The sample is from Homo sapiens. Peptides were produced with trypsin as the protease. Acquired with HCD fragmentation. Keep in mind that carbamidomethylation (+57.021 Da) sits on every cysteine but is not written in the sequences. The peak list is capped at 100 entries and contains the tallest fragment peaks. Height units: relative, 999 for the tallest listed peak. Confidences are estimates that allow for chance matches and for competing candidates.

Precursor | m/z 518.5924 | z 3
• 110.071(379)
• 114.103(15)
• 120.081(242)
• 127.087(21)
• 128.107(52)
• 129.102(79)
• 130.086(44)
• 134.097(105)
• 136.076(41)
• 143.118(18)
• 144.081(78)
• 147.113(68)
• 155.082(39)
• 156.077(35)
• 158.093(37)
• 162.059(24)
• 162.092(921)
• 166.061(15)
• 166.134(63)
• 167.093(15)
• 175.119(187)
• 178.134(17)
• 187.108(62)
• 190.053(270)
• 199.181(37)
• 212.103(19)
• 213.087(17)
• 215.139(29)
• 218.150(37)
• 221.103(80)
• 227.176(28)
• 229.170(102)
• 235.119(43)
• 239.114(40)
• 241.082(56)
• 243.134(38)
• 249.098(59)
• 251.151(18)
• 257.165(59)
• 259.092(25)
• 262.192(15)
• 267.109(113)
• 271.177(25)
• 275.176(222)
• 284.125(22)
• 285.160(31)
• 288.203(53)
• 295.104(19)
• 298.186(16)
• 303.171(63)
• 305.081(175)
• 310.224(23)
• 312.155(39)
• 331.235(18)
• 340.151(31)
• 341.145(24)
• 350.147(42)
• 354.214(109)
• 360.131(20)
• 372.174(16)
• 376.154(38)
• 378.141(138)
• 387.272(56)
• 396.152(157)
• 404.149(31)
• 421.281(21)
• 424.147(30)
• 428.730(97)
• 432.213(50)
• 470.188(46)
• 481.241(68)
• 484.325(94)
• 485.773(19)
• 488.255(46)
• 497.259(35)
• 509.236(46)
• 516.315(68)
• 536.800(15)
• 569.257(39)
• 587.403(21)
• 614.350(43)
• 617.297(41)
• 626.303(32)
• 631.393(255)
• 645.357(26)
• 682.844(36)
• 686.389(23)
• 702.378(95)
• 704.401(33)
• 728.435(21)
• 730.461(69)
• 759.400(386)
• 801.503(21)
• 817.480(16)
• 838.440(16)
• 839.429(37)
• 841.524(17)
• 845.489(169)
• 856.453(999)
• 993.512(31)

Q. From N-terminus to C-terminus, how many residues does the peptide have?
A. 13 residues in total.

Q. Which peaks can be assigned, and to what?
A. immonium H 110.071; immonium F 120.081; int(PG-CO) 127.087; int(PG) 155.082; y1-NH3 158.093; a1 162.092; y1 175.119; int(PGG) 212.103; int(LE-CO) 215.139; int(HP) 235.119; int(EH-CO) 239.114; int(EE-H2O) 241.082; int(LE) 243.134; int(EH-H2O) 249.098; int(EE) 259.092; int(EH) 267.109; y2-NH3 271.177; a2 275.176; b2-H2O 285.160; y2 288.203; b2 303.171; int(PGGE) 341.145; int(LEE) 372.174; int(EEH-H2O) 378.141; y3 387.272; int(EEH) 396.152; y8++ 428.730; b3 432.213; int(PGGEE) 470.188; y9-H2O++ 488.255; y9++ 497.259; int(LEEH) 509.236; y4 516.315; int(PGGEEV) 569.257; y11-H2O++ 617.297; y11++ 626.303; y5 645.357; y12++ 682.844; y6 702.378; y7 759.400; y8-H2O 838.440; y8-NH3 839.429; y8 856.453; y9 993.512

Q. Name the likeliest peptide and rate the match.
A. [+42.0106]-FLEEHPGGEEVLR (confidence 0.99)

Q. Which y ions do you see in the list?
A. y1, y2, y3, y4, y5, y6, y7, y8, y9, y11 and y12.